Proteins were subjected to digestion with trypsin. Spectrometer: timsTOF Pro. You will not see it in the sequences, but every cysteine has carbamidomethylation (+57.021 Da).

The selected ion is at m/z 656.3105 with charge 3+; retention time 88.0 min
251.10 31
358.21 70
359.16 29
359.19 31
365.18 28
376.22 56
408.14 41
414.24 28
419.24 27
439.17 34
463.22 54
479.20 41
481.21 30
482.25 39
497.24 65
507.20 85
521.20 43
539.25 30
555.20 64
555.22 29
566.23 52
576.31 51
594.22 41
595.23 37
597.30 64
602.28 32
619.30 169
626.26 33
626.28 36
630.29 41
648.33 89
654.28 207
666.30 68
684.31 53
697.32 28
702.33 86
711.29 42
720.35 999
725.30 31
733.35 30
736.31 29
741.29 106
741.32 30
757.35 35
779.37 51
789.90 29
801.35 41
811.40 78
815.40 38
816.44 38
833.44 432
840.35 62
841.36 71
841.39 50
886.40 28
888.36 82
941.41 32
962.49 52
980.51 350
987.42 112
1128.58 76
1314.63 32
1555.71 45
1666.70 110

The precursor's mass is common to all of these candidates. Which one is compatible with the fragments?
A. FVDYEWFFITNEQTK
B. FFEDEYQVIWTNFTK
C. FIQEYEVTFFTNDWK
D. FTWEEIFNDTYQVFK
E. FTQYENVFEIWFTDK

A

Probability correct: 99%
Peaks accounted for:
358.21 → y3-H2O+
359.19 → y3-NH3+
376.22 → y3+
408.14 → DYE internal
594.22 → DYEW internal
602.28 → y5-NH3+
619.30 → y5+
626.28 → a5+
654.28 → b5+
720.35 → y6+
833.44 → y7+
840.35 → b6+
962.49 → y8-H2O+
980.51 → y8+
987.42 → b7+